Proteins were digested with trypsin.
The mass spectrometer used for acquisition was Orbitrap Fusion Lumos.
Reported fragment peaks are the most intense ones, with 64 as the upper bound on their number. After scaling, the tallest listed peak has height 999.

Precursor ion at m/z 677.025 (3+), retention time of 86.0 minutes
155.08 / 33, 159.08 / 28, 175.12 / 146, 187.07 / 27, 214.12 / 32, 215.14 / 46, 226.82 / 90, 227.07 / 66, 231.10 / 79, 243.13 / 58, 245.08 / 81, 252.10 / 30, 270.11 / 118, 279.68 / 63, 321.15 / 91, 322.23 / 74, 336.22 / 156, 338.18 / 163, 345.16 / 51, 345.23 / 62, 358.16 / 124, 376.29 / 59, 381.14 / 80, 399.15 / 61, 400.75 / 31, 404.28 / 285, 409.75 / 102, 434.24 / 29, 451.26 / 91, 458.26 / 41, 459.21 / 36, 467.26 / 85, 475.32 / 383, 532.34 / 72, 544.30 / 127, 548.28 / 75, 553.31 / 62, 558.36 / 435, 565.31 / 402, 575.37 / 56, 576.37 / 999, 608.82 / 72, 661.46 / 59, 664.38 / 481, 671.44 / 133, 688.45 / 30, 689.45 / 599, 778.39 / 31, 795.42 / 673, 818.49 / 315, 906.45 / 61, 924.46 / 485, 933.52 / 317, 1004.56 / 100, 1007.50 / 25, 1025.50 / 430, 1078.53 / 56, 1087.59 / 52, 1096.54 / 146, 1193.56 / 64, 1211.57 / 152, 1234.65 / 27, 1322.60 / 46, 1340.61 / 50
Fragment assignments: y1 +R = 175.12; y2 +Y = 338.18; y3 +L = 451.26; y4 +N = 565.31; y5 +V = 664.38; y6 +M = 795.42; y7 +E = 924.46; y8 +T = 1025.50; y9 +A = 1096.54; y10 +D = 1211.57; y11 +E = 1340.61; b1 +[TMTpro]-V = 404.28; b2 +A = 475.32; b3 +T = 576.37; b4 +L = 689.45; b5 +E = 818.49; b6 +D = 933.52; b7 +A = 1004.56; b9 +TE = 1234.65; y2-NH3 = 321.15; y3-NH3 = 434.24; y4-NH3 = 548.28; y6-NH3 = 778.39; y7-H2O = 906.45; y8-H2O = 1007.50; y9-H2O = 1078.53; y10-H2O = 1193.56; y11-H2O = 1322.60; b3-H2O = 558.36; b4-H2O = 671.44; b8-H2O = 1087.59; a1 = 376.29; a4 = 661.46; DA-CO internal = 159.08; DA internal = 187.07; VN internal = 214.12; TL internal = 215.14; ED-H2O internal = 227.07; TE internal = 231.10; LE internal = 243.13; ED internal = 245.08; MVN internal = 345.16; LED internal = 358.16; TLED internal = 459.21
Shortlist:
#1 [TMTpro]-VATLEDATEMVNLYR [firm, 99%]
Molecular formula: C82[13C]7H146N20[15N]2O29S | Calculated monoisotopic mass: 2028.0522 Da | Cleavages seen: 14 of 14 | Neutral mass: 2028.053 Da